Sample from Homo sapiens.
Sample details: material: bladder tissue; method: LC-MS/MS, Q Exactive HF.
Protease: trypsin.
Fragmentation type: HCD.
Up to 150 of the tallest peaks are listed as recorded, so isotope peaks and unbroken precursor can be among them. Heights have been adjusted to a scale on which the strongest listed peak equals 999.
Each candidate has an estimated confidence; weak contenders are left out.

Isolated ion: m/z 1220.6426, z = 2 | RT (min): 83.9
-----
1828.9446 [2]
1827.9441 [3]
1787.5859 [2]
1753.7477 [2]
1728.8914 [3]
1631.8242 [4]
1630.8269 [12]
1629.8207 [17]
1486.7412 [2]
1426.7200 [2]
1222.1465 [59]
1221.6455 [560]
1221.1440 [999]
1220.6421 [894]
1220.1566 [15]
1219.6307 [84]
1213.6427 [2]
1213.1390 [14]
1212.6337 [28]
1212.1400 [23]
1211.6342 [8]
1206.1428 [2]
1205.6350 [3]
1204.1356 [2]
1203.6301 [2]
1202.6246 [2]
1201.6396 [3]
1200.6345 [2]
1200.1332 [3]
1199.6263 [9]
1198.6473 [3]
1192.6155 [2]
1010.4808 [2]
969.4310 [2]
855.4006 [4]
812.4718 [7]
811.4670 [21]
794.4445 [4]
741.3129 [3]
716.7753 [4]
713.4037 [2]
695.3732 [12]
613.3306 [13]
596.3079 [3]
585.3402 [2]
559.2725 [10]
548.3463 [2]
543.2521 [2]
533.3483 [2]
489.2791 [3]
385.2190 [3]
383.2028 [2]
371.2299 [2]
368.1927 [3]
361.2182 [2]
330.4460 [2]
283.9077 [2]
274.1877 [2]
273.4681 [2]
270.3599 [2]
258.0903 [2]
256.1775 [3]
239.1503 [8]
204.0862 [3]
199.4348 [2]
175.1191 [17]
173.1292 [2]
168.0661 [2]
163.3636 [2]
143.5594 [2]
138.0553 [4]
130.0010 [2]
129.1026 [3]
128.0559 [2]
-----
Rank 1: VREVEVVPSNMWGGQGLLGASVR (good, 90%)
Chemical formula: C106H174N32O32S
Precursor mass error: +0.6 ppm
Source protein: Golgi reassembly-stacking protein 1 (GORASP1, Q9BQQ3)
Taxon: Homo sapiens
Precursor neutral mass: 2439.271 Da
Peak identities: {"1221.1440": "precursor++ M+1", "1220.6421": "precursor++", "1221.6455": "precursor++ M+2", "1222.1465": "precursor++ M+3", "1212.6337": "precursor-NH3++ M+1", "1212.1400": "precursor-NH3++", "811.4670": "b7", "175.1191": "y1", "1629.8207": "y16", "1213.1390": "precursor-NH3++ M+2", "613.3306": "b5", "1630.8269": "y16 M+1", "695.3732": "b6-NH3", "239.1503": "b2-NH3", "1211.6342": "precursor-H2O++", "812.4718": "b7 M+1", "1631.8242": "y16 M+2", "794.4445": "b7-NH3", "489.2791": "y5", "385.2190": "b3", "1728.8914": "y17", "368.1927": "b3-NH3", "1827.9441": "y18", "596.3079": "b5-NH3", "256.1775": "b2", "1828.9446": "y18 M+1", "1213.6427": "precursor-NH3++ M+3", "585.3402": "y6-NH3", "1426.7200": "b12", "361.2182": "y3", "274.1877": "y2"}